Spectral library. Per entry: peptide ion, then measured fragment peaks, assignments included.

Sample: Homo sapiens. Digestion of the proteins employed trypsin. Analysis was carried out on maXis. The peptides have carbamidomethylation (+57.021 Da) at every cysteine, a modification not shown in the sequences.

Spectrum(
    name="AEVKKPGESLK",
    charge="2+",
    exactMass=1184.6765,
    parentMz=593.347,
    MZ=np.array([261.198, 403.523, 429.738, 436.744, 493.809, 505.082, 506.300, 520.292, 529.300, 538.338, 556.354, 557.833, 558.330, 562.830, 576.322, 584.344, 612.338, 630.344, 633.129, 637.344, 740.443, 758.441, 869.534, 886.546, 910.518, 985.603, 1149.670, 1185.691]),
    y=np.array([1, 2, 1, 1, 2, 1, 1, 1, 1, 1, 1, 2, 2, 2, 2, 5, 2, 14, 1, 1, 1, 10, 1, 8, 1, 12, 2, 100]),
    ion=["", "", "", "", "", "", "", "b10++", "", "b5-H2O", "b5", "y10++", "", "", "", "prec-H2O++", "y6-H2O", "y6", "", "", "y7-H2O", "y7", "", "y8", "", "y9", "", "prec"]
)
Confidence: very high, 99%